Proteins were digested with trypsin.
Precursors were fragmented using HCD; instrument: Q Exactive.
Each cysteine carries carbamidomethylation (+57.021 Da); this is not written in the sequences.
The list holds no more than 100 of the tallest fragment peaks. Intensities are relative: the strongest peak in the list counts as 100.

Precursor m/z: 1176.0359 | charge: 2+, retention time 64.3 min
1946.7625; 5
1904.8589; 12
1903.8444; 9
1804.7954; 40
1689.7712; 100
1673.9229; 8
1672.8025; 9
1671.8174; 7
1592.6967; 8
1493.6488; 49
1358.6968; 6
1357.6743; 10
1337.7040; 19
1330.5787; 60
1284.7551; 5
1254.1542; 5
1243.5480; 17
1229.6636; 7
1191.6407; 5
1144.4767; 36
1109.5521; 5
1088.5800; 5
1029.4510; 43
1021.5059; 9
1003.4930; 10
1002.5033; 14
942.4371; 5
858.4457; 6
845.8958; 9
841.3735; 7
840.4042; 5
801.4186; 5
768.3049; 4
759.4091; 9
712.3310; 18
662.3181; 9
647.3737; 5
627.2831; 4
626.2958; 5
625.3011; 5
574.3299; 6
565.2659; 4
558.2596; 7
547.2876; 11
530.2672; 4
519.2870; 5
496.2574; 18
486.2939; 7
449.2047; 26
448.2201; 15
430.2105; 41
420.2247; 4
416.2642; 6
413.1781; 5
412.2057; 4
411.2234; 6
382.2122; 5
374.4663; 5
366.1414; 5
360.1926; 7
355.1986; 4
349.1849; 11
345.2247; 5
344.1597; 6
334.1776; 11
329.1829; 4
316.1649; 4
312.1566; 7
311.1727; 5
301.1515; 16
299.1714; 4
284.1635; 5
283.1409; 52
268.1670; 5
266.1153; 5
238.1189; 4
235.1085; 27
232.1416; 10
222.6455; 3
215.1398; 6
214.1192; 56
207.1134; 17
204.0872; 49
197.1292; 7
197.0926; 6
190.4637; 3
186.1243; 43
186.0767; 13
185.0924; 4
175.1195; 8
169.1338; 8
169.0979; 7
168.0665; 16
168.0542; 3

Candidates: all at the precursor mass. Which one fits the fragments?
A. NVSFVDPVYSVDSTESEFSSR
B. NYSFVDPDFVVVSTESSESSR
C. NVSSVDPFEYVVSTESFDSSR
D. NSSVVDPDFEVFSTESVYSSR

Answer: A
The b and y ion matches total 22 for A, 3 for B, 4 for C and 2 for D.

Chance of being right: 99%
Labelled peaks: 1689.7712 = y15, 1330.5787 = y12, 214.1192 = b2, 283.1409 = b3-H2O, 1493.6488 = y13, 186.1243 = a2, 1029.4510 = y9, 430.2105 = b4-H2O, 1804.7954 = y16, 1144.4767 = y10, 235.1085 = internal-SF, 449.2047 = internal-SFVD, 712.3310 = y6, 496.2574 = y4, 1243.5480 = y11, 207.1134 = internal-SF-CO, 301.1515 = b3, 448.2201 = b4, 1904.8589 = y17 13C, 349.1849 = y3, 334.1776 = internal-VSF, 547.2876 = b5, 1003.4930 = b9-H2O, 1903.8444 = y17, 662.3181 = b6, 1021.5059 = b9, 1592.6967 = y14, 175.1195 = y1, 169.1338 = internal-PV-CO, 841.3735 = y7, 312.1566 = internal-VDP, 197.1292 = internal-PV, 360.1926 = internal-PVY, 197.0926 = b2-NH3, 858.4457 = b8, 411.2234 = internal-VDPV, 625.3011 = y5, 316.1649 = internal-VSF-H2O, 420.2247 = a4, 530.2672 = b5-NH3